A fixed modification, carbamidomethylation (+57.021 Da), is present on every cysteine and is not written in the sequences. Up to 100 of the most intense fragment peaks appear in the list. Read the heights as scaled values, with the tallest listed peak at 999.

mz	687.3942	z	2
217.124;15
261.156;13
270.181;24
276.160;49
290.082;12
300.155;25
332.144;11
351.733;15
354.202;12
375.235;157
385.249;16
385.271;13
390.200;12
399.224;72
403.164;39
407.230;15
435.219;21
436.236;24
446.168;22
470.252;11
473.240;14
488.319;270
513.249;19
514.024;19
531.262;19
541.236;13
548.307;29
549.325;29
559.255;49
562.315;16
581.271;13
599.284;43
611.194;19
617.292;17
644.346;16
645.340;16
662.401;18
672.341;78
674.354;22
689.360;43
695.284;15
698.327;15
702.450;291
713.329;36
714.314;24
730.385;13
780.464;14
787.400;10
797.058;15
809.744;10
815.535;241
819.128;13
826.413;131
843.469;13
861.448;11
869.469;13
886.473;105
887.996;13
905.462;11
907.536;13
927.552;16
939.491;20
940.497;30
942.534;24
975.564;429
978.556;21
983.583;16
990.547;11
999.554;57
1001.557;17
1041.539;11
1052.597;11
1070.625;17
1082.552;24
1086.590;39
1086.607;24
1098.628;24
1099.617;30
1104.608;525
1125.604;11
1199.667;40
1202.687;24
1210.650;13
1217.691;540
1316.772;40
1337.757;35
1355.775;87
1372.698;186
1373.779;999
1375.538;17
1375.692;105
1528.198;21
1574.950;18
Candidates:
1) GVIECLK[+86.0368]IVTR - 0.90
Mods: hydroxyisobutyrylation on K7
Formula: C60H108N16O18S
Calculated mass: 1372.7748 Da
Error: -0.7 ppm
Explained intensity: 71%
Bonds covered: 10 of 10
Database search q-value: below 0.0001
Source protein: Isocitrate dehydrogenase [NAD] subunit, mitochondrial (Idh3b, Q91VA7)
Position in protein: 180-190
Protein's organism: Mus musculus
Residues whose order the peaks leave open: none
Identified fragments: 270.181 [b3] | 290.082 [int. EC] | 351.733 [y5++] | 375.235 [y3] | 399.224 [b4] | 403.164 [int. IEC] | 488.319 [y4] | 531.262 [a5] | 559.255 [b5] | 617.292 [int. ECLK[+86.0368]] | 644.346 [a6] | 672.341 [b6] | 702.450 [y5] | 815.535 [y6] | 886.473 [b7] | 975.564 [y7] | 999.554 [b8] | 1070.625 [a9] | 1086.590 [y8-H2O] | 1098.628 [b9] | 1104.608 [y8] | 1199.667 [b10] | 1217.691 [y9] | 1316.772 [y10] | 1373.779 [p]

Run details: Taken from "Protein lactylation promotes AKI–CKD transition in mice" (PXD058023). The biological material was derived from Mus musculus. Experimental condition: material: kidney. Peptides were generated by digestion with trypsin. Acquisition instrument: timsTOF Pro. Processing: isotope clusters collapsed and converted to charge 1; other peaks left as measured.